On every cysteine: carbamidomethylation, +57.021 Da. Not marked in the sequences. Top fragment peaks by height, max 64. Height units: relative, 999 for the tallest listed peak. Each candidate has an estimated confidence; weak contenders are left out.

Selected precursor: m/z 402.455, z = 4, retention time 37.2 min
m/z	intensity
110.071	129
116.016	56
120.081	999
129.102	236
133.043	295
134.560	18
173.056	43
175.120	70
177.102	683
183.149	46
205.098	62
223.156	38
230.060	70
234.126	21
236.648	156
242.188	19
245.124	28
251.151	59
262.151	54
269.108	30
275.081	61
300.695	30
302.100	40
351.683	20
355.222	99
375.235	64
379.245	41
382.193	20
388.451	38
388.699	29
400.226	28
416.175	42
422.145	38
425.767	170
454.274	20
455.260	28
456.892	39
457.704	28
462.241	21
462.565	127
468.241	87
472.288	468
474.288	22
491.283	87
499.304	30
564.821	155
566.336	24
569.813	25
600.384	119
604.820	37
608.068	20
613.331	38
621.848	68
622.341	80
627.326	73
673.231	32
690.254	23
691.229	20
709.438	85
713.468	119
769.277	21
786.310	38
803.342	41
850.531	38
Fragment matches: 110.071 (immonium H), 120.081 (immonium F), 133.043 (immonium C(cam)), 175.120 (y1), 177.102 (a2), 205.098 (b2), 223.156 (int. HL-CO), 236.648 (y4++), 242.188 (int. LK), 245.124 (y2-NH3), 251.151 (int. HL), 262.151 (y2), 269.108 (int. MH), 275.081 (int. CN), 300.695 (y5++), 375.235 (y3), 379.245 (int. HLK), 382.193 (int. MHL), 416.175 (int. FMH), 425.767 (y7++), 454.274 (y4-H2O), 455.260 (y4-NH3), 468.241 (y11+++), 472.288 (y4), 491.283 (y8++), 564.821 (y9++), 600.384 (y5), 613.331 (y10-NH3++), 621.848 (y10++), 713.468 (y6), 850.531 (y7)
Leading candidate: GFCNFMHLKPISR, probability 99%
PTMs: only the fixed ones
Formula: C72H111N21O17S2
Calculated monoisotopic mass: 1605.7908 Da
Intensity explained: 73%
Protein match: Splicing factor U2AF 35 kDa subunit (U2AF1, Q01081)
Location: 167-179
Taxon: Homo sapiens
Observed mass: 1605.791 Da

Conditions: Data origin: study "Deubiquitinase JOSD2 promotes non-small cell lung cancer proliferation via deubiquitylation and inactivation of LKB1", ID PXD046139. The sample was taken from Homo sapiens. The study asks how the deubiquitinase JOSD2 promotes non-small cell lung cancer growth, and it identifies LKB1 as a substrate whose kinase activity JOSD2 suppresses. Sample conditions: material: cell lysate affinity pull-down. The protein sample was treated with trypsin for digestion. The instrument in this experiment was Q Exactive Plus; ions were fragmented by HCD.